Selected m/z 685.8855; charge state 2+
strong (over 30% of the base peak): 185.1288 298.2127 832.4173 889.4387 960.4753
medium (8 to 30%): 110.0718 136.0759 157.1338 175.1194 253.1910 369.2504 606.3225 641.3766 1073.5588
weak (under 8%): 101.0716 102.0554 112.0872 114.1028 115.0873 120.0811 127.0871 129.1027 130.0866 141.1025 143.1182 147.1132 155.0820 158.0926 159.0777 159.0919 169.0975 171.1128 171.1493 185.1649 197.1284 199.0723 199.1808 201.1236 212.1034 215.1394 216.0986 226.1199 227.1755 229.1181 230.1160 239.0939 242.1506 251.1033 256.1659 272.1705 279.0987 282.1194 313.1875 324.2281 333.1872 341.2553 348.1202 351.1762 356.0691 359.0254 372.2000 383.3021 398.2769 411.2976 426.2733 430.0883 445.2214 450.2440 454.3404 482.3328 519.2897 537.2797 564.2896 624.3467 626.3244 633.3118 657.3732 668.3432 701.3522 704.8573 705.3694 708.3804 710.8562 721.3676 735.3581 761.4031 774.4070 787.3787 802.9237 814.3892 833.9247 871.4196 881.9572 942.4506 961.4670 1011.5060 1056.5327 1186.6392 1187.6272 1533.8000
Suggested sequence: IALLAGPESSVSAR - very strong
Formula: C59H103N17O20
Mass error: -0.1 ppm
Cleavages seen: 10 of 13
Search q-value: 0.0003
Precursor neutral mass: 1369.756 Da
Residues the ladder does not order: I1-A2, S10-V11, S12-A13
Annotated peaks: 889.4387 (y9) | 960.4753 (y10) | 832.4173 (y8) | 298.2127 (b3) | 185.1288 (b2) | 1073.5588 (y11) | 369.2504 (internal ALLA) | 175.1194 (y1) | 157.1338 (a2) | 606.3225 (y6) | 199.1808 (internal LL-28) | 127.0871 (internal GP-28) | 227.1755 (internal LL) | 242.1506 (internal LAG) | 411.2976 (b4) | 383.3021 (a4) | 1186.6392 (y12) | 445.2214 (y9(2+)) | 537.2797 (y11(2+)) | 102.0554 (imm. E) | 735.3581 (y7) | 333.1872 (y3) | 155.0820 (internal GP) | 871.4196 (y9-18) | 454.3404 (a5) | 482.3328 (b5) | 112.0872 (imm. R-17) | 158.0926 (y1-17) | 519.2897 (y5) | 226.1199 (internal AGP) | 159.0777 (internal SA) | 1056.5327 (y11-17)

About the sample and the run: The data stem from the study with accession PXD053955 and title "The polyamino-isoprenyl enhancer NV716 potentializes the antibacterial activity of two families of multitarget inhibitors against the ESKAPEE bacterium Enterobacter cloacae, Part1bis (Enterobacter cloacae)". Sampled organism(s): Enterobacter cloacae. Sample details: strain: ATCC 23355; material: cell lysate; extract: streptavidin enrichment of click-labelled proteins. Digestion: trypsin. Instrument for these spectra: Q Exactive Plus. Processing: isotope clusters collapsed and converted to charge 1; other peaks left as measured.